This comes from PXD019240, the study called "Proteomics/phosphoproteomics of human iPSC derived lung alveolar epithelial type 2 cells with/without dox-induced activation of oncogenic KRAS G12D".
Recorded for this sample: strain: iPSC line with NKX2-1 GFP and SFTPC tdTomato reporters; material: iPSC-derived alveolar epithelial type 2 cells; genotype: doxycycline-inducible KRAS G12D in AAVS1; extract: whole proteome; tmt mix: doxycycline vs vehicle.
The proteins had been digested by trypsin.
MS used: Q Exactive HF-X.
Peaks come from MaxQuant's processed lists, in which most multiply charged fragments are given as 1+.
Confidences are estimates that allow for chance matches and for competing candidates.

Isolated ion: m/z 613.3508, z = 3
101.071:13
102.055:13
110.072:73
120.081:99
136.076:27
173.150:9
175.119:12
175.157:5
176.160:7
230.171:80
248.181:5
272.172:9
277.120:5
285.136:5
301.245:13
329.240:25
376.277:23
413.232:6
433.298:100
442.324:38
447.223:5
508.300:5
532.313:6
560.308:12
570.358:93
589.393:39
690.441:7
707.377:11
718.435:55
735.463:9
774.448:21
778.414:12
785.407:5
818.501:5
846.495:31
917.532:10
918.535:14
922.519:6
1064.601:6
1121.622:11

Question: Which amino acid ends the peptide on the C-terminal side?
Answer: K, that is, lysine.

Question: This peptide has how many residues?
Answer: Residues: 12.

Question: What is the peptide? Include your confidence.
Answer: [TMT6plex]-VLFEQAFGFHGK[TMT6plex] [0.99]

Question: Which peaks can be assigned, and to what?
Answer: {"immonium Q": 101.071, "immonium E": 102.055, "immonium H": 110.072, "immonium F": 120.081, "whole tag": 230.171, "int. FE": 277.120, "int. FH": 285.136, "a1": 301.245, "b1": 329.240, "y1": 376.277, "y2": 433.298, "b2": 442.324, "y3": 570.358, "b3": 589.393, "a4": 690.441, "b4": 718.435, "y5": 774.448, "a5": 818.501, "b5": 846.495, "b6": 917.532, "b7": 1064.601, "b8": 1121.622}